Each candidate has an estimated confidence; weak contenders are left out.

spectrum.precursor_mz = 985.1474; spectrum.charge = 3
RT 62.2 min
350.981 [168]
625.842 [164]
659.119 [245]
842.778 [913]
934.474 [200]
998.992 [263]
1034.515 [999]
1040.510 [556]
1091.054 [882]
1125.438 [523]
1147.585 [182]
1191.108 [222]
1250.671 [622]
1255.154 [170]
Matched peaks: 1034.515 -> y21++, 1091.054 -> y22++, 1250.671 -> y13, 998.992 -> y20++, 1191.108 -> y24++, 934.474 -> y19++, 1147.585 -> y23++, 1255.154 -> y25++, 625.842 -> y13++
Proposed peptide: EGEEQSLLAEEADSSKPGPSAPDVAAQLK - 90%
Formula: C124H201N33O50
Theoretical neutral mass: 2952.4200 Da
Precursor mass error: +0.1 ppm
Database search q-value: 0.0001
From protein: E3 ubiquitin-protein ligase UBR5 (Ubr5, Q80TP3)
Protein's organism: Mus musculus
Precursor neutral mass: 2952.420 Da

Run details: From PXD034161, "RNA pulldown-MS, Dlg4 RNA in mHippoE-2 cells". The analysed material came from Mus musculus. Sample details: strain: mHippoE-2; material: hippocampal cell line lysate; extract: RNA pulldown, streptavidin-agarose, biotin elution. Protein cleavage by trypsin. Source instrument: Q Exactive HF.